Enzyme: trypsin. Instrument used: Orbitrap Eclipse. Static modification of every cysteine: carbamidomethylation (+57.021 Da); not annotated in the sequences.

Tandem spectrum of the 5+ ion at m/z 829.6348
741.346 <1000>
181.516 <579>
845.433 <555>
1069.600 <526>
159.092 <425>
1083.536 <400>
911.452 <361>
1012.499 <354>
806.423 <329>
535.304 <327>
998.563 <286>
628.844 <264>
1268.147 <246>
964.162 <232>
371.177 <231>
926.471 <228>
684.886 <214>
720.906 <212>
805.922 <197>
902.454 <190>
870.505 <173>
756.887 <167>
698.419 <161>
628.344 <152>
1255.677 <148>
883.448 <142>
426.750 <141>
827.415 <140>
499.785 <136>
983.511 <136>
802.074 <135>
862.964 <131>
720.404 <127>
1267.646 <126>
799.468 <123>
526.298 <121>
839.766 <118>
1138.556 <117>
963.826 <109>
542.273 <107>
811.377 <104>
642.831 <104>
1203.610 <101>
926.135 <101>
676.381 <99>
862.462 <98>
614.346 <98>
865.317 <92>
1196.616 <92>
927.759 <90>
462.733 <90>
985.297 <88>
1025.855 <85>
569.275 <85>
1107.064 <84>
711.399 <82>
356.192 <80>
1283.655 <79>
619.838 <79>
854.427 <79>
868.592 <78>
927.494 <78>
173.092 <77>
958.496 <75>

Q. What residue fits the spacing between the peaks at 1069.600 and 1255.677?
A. The gap is 186.077, which matches tryptophan (W), residue mass 186.079.

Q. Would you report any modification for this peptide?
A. Yes (oxidation on M19).

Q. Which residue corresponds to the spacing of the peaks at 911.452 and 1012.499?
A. With a residue mass of 101.048, threonine (T) matches the gap of 101.047.

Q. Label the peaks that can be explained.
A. 741.346 y6 | 371.177 y6^2 | 854.427 y7 +I | 911.452 y8 +G | 1012.499 y9 +T | 1083.536 y10 +A | 542.273 y10^2 | 1196.616 y11 +I | 1283.655 y12 +S | 862.462 y16^2 | 983.511 y18^2 +NQ | 845.433 y23^3 | 883.448 y24^3 +N | 902.454 y25^3 +G | 926.135 y26^3 +A | 963.826 y27^3 +L | 1025.855 y28^3 +W | 698.419 b6 | 799.468 b7 +T | 870.505 b8 +A | 998.563 b9 +Q | 499.785 b9^2 | 1069.600 b10 +A | 535.304 b10^2 | 1255.677 b11 +W | 628.344 b11^2 | 684.886 b12^2 +L | 720.404 b13^2 +A | 426.750 b8-18^2 | 526.298 b10-18^2 | 711.399 b13-18^2 | 173.092 internal-TA | 356.192 internal-NQI | 569.275 internal-PPQM(+15.99)V | 159.092 imm(W) | 720.906 b13^2 isotope | 862.964 y16^2 isotope | 926.471 y26^3 isotope | 964.162 y27^3 isotope

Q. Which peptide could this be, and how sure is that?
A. SRLDLLTAQAWLAGNPPQM(+15.99)VNQIVDLSIATGIPCAHTR
How sure: very high
Alternative assignments: none close

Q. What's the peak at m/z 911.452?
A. m/z 911.452 is assigned as y8, that is, the last 8 residues (GIPCAHTR), charge 1+.